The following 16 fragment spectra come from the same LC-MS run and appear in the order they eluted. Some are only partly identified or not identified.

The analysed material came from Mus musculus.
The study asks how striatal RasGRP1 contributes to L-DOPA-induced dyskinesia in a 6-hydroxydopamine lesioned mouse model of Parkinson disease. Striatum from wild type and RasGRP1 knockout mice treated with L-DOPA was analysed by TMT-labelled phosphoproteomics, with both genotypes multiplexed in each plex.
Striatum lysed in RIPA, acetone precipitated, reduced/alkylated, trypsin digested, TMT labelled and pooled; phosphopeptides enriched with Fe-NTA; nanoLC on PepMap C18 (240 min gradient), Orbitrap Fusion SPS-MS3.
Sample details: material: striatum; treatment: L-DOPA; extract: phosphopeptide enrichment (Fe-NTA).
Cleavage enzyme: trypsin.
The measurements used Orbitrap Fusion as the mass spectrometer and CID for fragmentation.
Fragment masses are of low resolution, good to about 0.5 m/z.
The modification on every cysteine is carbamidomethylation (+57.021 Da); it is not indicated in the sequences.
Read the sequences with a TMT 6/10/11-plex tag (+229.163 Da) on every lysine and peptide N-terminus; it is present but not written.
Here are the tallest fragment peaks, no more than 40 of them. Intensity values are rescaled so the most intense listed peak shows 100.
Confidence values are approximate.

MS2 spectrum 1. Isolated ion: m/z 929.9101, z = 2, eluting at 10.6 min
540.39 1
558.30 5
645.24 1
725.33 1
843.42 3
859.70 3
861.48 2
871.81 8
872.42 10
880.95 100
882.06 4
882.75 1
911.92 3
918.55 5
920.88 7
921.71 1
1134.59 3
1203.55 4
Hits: {"SSGGREDSES(+79.97)PGTQR": "possible"}
Fragment assignments: [(558.30, "y5"), (725.33, "y6"), (843.42, "y8-H3PO4"), (880.95, "parent-H3PO4^2"), (918.55, "b7"), (920.88, "parent-H2O^2"), (1134.59, "b9"), (1203.55, "b10-H3PO4")]

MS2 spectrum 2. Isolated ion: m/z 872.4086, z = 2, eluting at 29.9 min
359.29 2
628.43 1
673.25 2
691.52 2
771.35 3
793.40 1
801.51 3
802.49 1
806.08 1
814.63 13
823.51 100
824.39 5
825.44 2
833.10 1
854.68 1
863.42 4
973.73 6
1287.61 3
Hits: {"RLETEDTSGS(+79.97)PSR": "likely", "RLETEDTS(+79.97)GSPSR": "unlikely", "RLETEDT(+79.97)SGSPSR": "unlikely"}
Positional isomers that this scan does not fully resolve.
Source protein: Lamin-B2 (Lmnb2, P21619)
Location: 418-430
Species: Mus musculus
Fragment assignments, taking the likeliest candidate: [(359.29, "y3"), (628.43, "b3"), (673.25, "y7-H3PO4"), (771.35, "y7"), (823.51, "parent-H3PO4^2"), (863.42, "parent-H2O^2"), (973.73, "b6"), (1287.61, "b10-H3PO4")]

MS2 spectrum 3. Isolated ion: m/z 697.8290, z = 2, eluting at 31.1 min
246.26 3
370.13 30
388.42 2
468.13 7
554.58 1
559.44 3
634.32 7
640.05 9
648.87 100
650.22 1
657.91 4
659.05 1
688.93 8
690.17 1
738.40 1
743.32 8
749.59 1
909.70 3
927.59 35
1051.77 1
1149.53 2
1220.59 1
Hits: {"AS(+79.97)PSPSPSEAR": "confident"}
Matched intensity: 91%
Source protein: Proline-rich transmembrane protein 2 (Prrt2, E9PUL5)
Location: 97-107
Species: Mus musculus
Residues the ladder does not order: A1-S2, P3-S4, P5-S6, P7-E9
Fragment assignments: [(246.26, "y2"), (370.13, "b2-H3PO4"), (468.13, "b2"), (554.58, "b4-H3PO4"), (559.44, "y5"), (634.32, "b4-H2O"), (648.87, "parent-H3PO4^2"), (688.93, "parent-H2O^2"), (738.40, "b6-H3PO4"), (743.32, "y7"), (909.70, "y9-H2O"), (927.59, "y9"), (1051.77, "b9-H3PO4"), (1149.53, "b9"), (1220.59, "b10")]

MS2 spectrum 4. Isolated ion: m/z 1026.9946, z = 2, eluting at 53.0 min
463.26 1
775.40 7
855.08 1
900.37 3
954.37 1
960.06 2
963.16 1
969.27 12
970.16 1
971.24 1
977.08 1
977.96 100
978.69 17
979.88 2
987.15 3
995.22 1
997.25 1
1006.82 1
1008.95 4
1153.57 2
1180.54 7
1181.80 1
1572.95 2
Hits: {"AGALMARPNS(+79.97)PQSSGSGR": "possible"}
Fragment assignments: [(463.26, "y5"), (775.40, "y8"), (900.37, "b7"), (969.27, "a8"), (977.96, "parent-H3PO4^2"), (1180.54, "b10-H3PO4")]

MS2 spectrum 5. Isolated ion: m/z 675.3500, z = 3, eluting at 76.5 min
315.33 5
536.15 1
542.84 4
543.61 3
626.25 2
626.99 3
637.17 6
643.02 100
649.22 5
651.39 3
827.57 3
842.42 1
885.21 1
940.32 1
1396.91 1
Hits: {"QHS(+79.97)YDNILDKPR": "probable"}
Matched intensity: 84%
Source protein: Glutamate receptor ionotropic, NMDA 2A (Grin2a, P35436)
Location: 1289-1300
Species: Mus musculus
Residues the ladder does not order: Q1-D5, N6-D9, K10-R12
Fragment assignments: [(315.33, "y3^2"), (542.84, "y7^2"), (643.02, "parent-H3PO4^3"), (649.22, "b9-H3PO4^2"), (842.42, "b5-H3PO4"), (940.32, "b5")]

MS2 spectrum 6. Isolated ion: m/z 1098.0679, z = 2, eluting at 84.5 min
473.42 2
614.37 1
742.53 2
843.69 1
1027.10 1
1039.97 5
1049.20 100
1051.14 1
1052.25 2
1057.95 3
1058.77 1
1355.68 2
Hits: {"AALEQPCEGS(+79.97)LTRPK": "likely", "AALEQPCEGSLT(+79.97)RPK": "unlikely"}
Positional isomers that this scan does not fully resolve.
Source protein: Complexin-2 (Cplx2, P84086)
Location: 84-98
Species: Mus musculus
Fragment assignments, taking the likeliest candidate: [(473.42, "y2"), (843.69, "y5"), (1049.20, "parent-H3PO4^2"), (1355.68, "y10-H3PO4")]

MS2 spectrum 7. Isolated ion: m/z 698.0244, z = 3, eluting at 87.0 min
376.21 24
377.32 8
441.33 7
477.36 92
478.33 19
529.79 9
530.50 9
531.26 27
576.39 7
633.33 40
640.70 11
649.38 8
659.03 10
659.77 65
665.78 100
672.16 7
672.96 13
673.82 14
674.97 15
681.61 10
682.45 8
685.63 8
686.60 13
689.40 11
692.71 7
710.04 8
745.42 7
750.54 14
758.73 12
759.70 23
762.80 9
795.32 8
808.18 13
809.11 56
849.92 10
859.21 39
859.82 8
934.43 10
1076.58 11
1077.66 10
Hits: {"SLS(+79.97)GSTNTVSSEGVTK": "unlikely", "SLSGS(+79.97)TNTVSSEGVTK": "unlikely", "S(+79.97)LSGSTNTVSSEGVTK": "unlikely", "SLSGST(+79.97)NTVSSEGVTK": "unlikely"}
Positional isomers that this scan does not fully resolve.
Fragment assignments, taking the likeliest candidate: [(376.21, "y1"), (377.32, "y1 isotope"), (477.36, "y2"), (478.33, "y2 isotope"), (576.39, "y3"), (633.33, "y4"), (681.61, "b12-H3PO4^2"), (710.04, "b13-H3PO4^2"), (745.42, "y5-NH3"), (758.73, "b13^2"), (759.70, "b14-H3PO4^2"), (849.92, "b15-H2O^2"), (859.21, "b15^2")]

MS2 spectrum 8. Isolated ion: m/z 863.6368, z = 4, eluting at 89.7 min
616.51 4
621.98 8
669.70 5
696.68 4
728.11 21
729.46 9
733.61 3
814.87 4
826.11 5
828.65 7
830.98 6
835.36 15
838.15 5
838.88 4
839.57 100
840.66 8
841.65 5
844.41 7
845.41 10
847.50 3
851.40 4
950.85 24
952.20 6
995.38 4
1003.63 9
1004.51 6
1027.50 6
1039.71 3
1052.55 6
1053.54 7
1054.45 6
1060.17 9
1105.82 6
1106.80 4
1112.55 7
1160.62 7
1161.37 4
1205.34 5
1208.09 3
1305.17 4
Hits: {"VDNSSLTGESEPQTRS(+79.97)PDCTHDNPLETR": "likely"}
Fragment assignments: [(728.11, "y12^2"), (729.46, "y6"), (839.57, "parent-H3PO4^4"), (844.41, "y7"), (845.41, "b6"), (950.85, "b16-H3PO4^2"), (1052.55, "y17^2"), (1160.62, "y19^2")]

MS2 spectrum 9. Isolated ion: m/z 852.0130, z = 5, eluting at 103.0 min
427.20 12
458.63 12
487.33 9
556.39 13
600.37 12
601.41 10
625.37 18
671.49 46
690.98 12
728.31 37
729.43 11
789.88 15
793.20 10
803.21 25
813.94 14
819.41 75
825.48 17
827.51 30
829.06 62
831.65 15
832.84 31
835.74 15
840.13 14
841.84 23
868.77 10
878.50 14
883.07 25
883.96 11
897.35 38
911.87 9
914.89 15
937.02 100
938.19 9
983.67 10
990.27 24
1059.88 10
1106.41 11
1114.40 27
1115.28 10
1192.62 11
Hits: {"VSALAGPSSDDENEEES(+79.97)KPEKEDEPQEDAK": "unlikely", "VSALAGPSS(+79.97)DDENEEESKPEKEDEPQEDAK": "unlikely", "VSALAGPS(+79.97)SDDENEEESKPEKEDEPQEDAK": "unlikely"}
Positional isomers that this scan does not fully resolve.
Source protein: E3 ubiquitin-protein ligase HECTD1 (Hectd1, Q69ZR2)
Location: 625-654
Species: Mus musculus
Fragment assignments, taking the likeliest candidate: [(487.33, "b3"), (600.37, "b4"), (671.49, "b5"), (728.31, "b6"), (729.43, "b6 isotope"), (819.41, "y5"), (825.48, "b7"), (832.84, "parent-H3PO4^5"), (937.02, "y12^2"), (1192.62, "b18^2")]

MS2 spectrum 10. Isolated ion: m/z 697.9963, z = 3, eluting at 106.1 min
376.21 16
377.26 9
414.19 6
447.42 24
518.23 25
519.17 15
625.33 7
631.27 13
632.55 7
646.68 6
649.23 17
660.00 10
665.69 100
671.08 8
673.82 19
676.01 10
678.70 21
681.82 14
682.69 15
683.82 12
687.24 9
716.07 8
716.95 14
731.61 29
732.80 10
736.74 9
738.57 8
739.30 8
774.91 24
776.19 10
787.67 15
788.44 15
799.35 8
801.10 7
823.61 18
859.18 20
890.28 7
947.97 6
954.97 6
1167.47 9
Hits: {"GATADDS(+79.97)GGGS(+79.97)PVLAAK": "likely", "GAT(+79.97)ADDSGGGS(+79.97)PVLAAK": "unlikely"}
Positional isomers that this scan does not fully resolve.
Source protein: Formin-2 (Fmn2, Q9JL04)
Location: 483-499
Species: Mus musculus
Fragment assignments, taking the likeliest candidate: [(376.21, "y1"), (414.19, "y6^2"), (447.42, "y2"), (518.23, "y3"), (631.27, "y4"), (632.55, "b12-H3PO4^2"), (665.69, "parent-H3PO4^3"), (681.82, "b12^2"), (682.69, "b13-H3PO4^2"), (731.61, "b13^2"), (739.30, "b14-H3PO4^2"), (787.67, "b14^2"), (823.61, "b15^2"), (1167.47, "b11-H3PO4")]

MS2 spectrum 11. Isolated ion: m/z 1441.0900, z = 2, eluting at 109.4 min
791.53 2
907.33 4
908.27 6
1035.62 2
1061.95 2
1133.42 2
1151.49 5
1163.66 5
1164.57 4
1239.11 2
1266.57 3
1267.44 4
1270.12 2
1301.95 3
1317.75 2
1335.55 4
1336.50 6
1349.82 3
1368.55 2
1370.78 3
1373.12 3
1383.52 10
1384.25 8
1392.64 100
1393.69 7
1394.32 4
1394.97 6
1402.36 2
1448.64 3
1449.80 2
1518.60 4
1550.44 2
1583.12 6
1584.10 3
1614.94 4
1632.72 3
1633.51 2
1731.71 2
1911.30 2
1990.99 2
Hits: {"LSSNCSGVEGDVT(+79.97)DEDEGAEMSQR": "probable"}
Matched intensity: 16%
Source protein: Inactive phospholipase C-like protein 2 (Plcl2, Q8K394)
Location: 573-596
Species: Mus musculus
Residues the ladder does not order: L1-C5, S6-E9, G10-D11, V12-T13, E15-D16, E17-R24
Fragment assignments: [(791.53, "b5"), (907.33, "y8"), (1133.42, "y10-H2O"), (1151.49, "y10"), (1163.66, "b9"), (1164.57, "b9 isotope"), (1266.57, "y11"), (1317.75, "b11-H2O"), (1335.55, "b11"), (1448.64, "y13-H3PO4"), (1449.80, "y13-H3PO4 isotope"), (1632.72, "b14-H3PO4")]

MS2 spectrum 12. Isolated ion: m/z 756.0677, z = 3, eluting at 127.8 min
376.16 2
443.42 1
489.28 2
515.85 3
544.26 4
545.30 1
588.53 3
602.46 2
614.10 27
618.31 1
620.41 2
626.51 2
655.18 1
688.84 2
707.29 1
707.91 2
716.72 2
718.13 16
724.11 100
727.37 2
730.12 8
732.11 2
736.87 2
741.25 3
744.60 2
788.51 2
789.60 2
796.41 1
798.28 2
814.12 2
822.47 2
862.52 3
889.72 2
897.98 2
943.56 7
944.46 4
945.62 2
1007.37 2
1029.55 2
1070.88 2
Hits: {"SGFVPNVVHS(+79.97)SEEVIK": "likely", "SGFVPNVVHSS(+79.97)EEVIK": "unlikely"}
Positional isomers that this scan does not fully resolve.
Source protein: Ras-related protein Rab-39B (Rab39b, Q8BHC1)
Location: 191-206
Species: Mus musculus
Fragment assignments, taking the likeliest candidate: [(588.53, "y3"), (602.46, "b4-H2O"), (620.41, "b4"), (718.13, "y10^2"), (1029.55, "b8")]

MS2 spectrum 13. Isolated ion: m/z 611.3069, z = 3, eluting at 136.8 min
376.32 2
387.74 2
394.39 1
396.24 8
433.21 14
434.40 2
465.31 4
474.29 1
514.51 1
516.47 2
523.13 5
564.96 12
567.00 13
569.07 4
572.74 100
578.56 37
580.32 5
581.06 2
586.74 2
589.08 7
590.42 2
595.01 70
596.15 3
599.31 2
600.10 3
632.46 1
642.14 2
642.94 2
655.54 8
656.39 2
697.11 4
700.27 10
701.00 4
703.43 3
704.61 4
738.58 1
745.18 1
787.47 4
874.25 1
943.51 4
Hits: {"IPSEMSS(+79.97)PNFGK": "probable"}
Matched intensity: 28%
Source protein: Sodium-dependent neutral amino acid transporter B(0)AT2 (Slc6a15, Q8BG16)
Location: 681-692
Species: Mus musculus
Residues the ladder does not order: I1-P2, S3-E4, S6-S7, P8-N9, G11-K12
Fragment assignments: [(396.24, "y5^2"), (433.21, "y2"), (434.40, "y2 isotope"), (523.13, "y7^2"), (578.56, "parent-H3PO4^3"), (580.32, "y3"), (589.08, "y8^2"), (697.11, "y10^2"), (700.27, "b10^2"), (787.47, "b5"), (943.51, "b7-H3PO4")]

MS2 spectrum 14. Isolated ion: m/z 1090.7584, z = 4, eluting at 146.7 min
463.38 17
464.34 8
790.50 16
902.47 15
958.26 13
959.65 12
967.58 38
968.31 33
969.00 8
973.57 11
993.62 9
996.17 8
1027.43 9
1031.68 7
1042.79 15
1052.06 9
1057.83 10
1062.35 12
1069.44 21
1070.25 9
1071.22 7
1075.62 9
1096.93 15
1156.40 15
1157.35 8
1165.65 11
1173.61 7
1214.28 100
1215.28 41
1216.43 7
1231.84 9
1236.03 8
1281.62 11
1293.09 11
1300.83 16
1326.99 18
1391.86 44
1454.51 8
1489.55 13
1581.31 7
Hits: {"YVS(+79.97)SDGTEKEEVTMQGM(+15.99)PQEPVNIEDGDNYSK": "unlikely", "YVSS(+79.97)DGTEKEEVTMQGM(+15.99)PQEPVNIEDGDNYSK": "unlikely", "YVSSDGTEKEEVT(+79.97)MQGM(+15.99)PQEPVNIEDGDNYSK": "unlikely", "Y(+79.97)VSSDGTEKEEVTMQGM(+15.99)PQEPVNIEDGDNYSK": "unlikely"}
Positional isomers that this scan does not fully resolve.
Fragment assignments, taking the likeliest candidate: [(463.38, "y2"), (790.50, "y12^2"), (967.58, "y15^2"), (1027.43, "y7"), (1069.44, "y17^2"), (1156.40, "y8"), (1157.35, "y8 isotope"), (1214.28, "b17^2"), (1326.99, "b19^2"), (1489.55, "b22^2")]

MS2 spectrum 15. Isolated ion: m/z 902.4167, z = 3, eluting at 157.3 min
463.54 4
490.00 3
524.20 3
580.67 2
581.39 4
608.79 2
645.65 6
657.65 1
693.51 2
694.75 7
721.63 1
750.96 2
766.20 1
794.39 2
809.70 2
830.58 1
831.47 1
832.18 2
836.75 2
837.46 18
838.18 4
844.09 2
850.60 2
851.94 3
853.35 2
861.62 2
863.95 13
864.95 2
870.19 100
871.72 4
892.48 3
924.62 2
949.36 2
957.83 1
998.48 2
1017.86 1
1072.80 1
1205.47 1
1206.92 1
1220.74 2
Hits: {"QLHIEGAS(+79.97)LELS(+79.97)DDDTESK": "likely", "QLHIEGAS(+79.97)LELSDDDT(+79.97)ESK": "unlikely", "QLHIEGAS(+79.97)LELSDDDTES(+79.97)K": "unlikely"}
Positional isomers that this scan does not fully resolve.
Source protein: Myosin-10 (Myh10, Q61879)
Location: 1945-1963
Species: Mus musculus
Fragment assignments, taking the likeliest candidate: [(463.54, "y2"), (490.00, "b7^2"), (645.65, "b10-H3PO4^2"), (694.75, "b10^2"), (850.60, "b5"), (863.95, "y12^2"), (870.19, "parent-H3PO4^3"), (1220.74, "y9-H3PO4")]

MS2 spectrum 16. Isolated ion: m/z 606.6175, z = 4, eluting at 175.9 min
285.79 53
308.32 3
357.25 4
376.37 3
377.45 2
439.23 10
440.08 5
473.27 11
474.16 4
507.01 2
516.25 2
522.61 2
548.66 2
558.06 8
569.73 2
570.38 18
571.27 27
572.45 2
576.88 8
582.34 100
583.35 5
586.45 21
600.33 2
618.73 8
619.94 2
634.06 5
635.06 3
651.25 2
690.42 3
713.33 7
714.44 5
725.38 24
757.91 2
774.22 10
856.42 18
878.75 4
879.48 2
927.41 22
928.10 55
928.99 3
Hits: {"LPCLPVKLS(+79.97)PPLPPK": "confident"}
Matched intensity: 68%
Source protein: Phosphatase and actin regulator 1 (Phactr1, Q2M3X8)
Location: 229-243
Species: Mus musculus
Residues the ladder does not order: L1-C3, P5-K7, P10-L12
Fragment assignments: [(285.79, "y3^2"), (376.37, "y1"), (439.23, "y6^2"), (473.27, "y2"), (474.16, "y2 isotope"), (570.38, "y3"), (571.27, "y11^3"), (582.34, "parent-H3PO4^4"), (600.33, "b3"), (634.06, "b7^2"), (690.42, "b8^2"), (713.33, "b4"), (725.38, "b9-H3PO4^2"), (774.22, "b9^2"), (856.42, "y11^2"), (878.75, "b12-H3PO4^2"), (927.41, "b12^2 or b13-H3PO4^2")]